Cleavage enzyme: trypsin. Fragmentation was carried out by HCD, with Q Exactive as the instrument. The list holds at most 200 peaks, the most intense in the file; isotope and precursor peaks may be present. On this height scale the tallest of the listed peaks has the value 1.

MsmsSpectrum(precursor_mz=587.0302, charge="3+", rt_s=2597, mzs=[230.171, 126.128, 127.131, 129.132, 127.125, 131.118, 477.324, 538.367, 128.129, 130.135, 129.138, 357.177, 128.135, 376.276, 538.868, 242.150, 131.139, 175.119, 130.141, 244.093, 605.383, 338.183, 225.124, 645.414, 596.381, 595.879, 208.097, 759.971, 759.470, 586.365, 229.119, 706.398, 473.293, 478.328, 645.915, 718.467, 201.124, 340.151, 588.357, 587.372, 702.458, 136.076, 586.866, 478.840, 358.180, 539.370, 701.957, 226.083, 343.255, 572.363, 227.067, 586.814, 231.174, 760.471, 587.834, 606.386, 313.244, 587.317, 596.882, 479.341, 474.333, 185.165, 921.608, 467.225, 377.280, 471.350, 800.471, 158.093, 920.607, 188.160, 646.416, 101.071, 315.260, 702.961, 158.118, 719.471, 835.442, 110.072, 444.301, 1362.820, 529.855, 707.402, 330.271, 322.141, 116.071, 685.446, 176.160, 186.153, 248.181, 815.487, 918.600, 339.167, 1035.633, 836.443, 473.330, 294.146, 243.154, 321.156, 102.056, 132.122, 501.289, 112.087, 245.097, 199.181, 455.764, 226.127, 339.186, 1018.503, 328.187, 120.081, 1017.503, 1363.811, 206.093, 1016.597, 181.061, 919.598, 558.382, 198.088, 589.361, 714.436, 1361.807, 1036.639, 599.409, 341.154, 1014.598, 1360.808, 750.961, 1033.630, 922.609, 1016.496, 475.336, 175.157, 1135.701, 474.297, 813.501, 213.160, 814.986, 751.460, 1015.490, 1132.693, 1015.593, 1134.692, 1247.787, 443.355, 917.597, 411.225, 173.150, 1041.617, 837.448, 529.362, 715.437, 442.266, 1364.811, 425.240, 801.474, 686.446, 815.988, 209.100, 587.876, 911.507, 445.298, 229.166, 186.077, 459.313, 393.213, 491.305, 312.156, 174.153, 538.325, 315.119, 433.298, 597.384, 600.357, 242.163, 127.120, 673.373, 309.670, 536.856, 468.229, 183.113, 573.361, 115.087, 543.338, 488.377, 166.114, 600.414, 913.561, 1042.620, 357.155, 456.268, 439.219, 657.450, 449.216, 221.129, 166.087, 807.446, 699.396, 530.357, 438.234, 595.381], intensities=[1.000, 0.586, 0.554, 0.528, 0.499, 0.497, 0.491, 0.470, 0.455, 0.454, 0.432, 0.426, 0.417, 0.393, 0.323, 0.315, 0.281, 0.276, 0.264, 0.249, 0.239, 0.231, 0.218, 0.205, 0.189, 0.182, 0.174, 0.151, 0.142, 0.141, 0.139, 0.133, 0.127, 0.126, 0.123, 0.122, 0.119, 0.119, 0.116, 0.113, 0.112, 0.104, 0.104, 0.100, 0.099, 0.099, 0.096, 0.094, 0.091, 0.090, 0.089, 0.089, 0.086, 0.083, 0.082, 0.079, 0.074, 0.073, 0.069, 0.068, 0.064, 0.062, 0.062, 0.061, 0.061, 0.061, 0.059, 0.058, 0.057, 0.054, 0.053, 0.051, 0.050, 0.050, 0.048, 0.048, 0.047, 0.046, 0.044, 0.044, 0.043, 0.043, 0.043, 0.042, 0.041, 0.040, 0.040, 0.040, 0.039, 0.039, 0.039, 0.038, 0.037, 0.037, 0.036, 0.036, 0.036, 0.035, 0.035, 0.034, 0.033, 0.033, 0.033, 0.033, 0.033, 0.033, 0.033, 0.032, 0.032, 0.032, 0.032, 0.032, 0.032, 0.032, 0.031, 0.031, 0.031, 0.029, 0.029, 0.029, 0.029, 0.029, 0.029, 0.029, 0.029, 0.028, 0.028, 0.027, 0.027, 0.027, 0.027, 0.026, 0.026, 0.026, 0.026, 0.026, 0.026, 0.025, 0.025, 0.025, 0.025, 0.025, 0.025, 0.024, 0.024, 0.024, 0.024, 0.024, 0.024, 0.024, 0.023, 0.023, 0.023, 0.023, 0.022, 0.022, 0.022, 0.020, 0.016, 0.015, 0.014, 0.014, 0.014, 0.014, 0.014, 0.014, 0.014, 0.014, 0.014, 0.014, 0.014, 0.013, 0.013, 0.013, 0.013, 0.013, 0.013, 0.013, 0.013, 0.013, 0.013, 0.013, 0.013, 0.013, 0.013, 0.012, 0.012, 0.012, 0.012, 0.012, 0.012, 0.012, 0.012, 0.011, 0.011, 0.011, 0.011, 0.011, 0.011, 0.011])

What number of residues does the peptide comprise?
It contains 11 residues.

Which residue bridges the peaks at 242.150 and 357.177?
A gap of 115.027 fits aspartate (D), residue mass 115.027.

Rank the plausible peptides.
* LQDLVDK[+229.1629]LQTK[+229.1629] | firm, 99%

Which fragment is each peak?
mz,ion
101.071,Imm-Q
126.128,reporter ion
127.120,reporter ion
127.125,reporter ion
127.131,reporter ion
128.129,reporter ion
128.135,reporter ion
129.132,reporter ion
129.138,reporter ion
130.135,reporter ion
130.141,reporter ion
131.139,reporter ion
225.124,b2-NH3+
226.127,b2-NH3+ iso1
230.171,tag ion
231.174,tag ion iso1
242.150,b2+
243.154,b2+ iso1
328.187,int DLV
339.167,b3-H2O+
340.151,b3-NH3+
341.154,b3-NH3+ iso1
357.177,b3+
358.180,b3+ iso1
376.276,y1+
377.280,y1+ iso1
459.313,y2-H2O+
477.324,y2+
478.328,y2+ iso1
529.362,y5-H2O++
529.855,y5-NH3++
530.357,y5-NH3++ iso1
538.367,y5++
538.868,y5++ iso1
539.370,y5++ iso2
572.363,int VDK[+229.1629]
573.361,int VDK[+229.1629] iso1
587.372,y3-H2O+
595.879,y6++
596.381,y6++ iso1
596.882,y6++ iso2
597.384,y6++ iso3
599.409,int K[+229.1629]LQ
600.414,int K[+229.1629]LQ iso1
605.383,y3+
606.386,y3+ iso1
645.414,y7++
645.915,y7++ iso1
646.416,y7++ iso2
685.446,int LVDK[+229.1629]
686.446,int LVDK[+229.1629] iso1
701.957,y8++
702.458,y8++ iso1
702.961,y8++ iso2
714.436,int DK[+229.1629]LQ
715.437,int DK[+229.1629]LQ iso1
718.467,y4+
719.471,y4+ iso1
750.961,y9-NH3++
751.460,y9-NH3++ iso1
759.470,y9++
759.971,y9++ iso1
760.471,y9++ iso2
814.986,y10-NH3++
815.487,y10-NH3++ iso1
815.988,y10-NH3++ iso2
1041.617,b7+
1042.620,b7+ iso1

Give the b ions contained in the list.
b2, b3 and b7.

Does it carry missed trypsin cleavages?
1 missed, following K7.

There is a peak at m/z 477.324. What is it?
The identity of the m/z 477.324 peak is y2+: the last 2 residues (TK), charge 1+.

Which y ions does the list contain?
y1, y2, y3, y4, y5, y6, y7, y8 and y9.